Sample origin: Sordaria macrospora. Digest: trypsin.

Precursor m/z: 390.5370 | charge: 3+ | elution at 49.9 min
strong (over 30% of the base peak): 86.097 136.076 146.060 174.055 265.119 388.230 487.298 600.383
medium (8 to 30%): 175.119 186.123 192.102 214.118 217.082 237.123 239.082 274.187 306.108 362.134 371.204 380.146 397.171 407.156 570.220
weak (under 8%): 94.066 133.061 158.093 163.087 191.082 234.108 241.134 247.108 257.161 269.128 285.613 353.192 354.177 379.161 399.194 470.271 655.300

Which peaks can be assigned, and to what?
{"175.119": "y1+ +R", "274.187": "y2+ +V", "388.230": "y3+ +N", "487.298": "y4+ +V", "600.383": "y5+ +I", "265.119": "b2+ +YT", "380.146": "b3+ +D", "570.220": "b4+ +W[Trp->Kynurenin]", "158.093": "y1-NH3+", "257.161": "y2-NH3+", "371.204": "y3-NH3+", "470.271": "y4-NH3+", "247.108": "b2-H2O+", "362.134": "b3-H2O+", "237.123": "a2+", "186.123": "internal VN-CO", "214.118": "internal VN", "217.082": "internal TD", "306.108": "internal DW[Trp->Kynurenin]", "407.156": "internal TDW[Trp->Kynurenin]", "86.097": "immonium L/I", "136.076": "immonium Y"}

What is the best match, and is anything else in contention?
YTDW[Trp->Kynurenin]IVNVR
Probability: 90%
Could also be: none in contention

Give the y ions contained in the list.
y1, y2, y3, y4 and y5.

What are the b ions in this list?
b2, b3 and b4.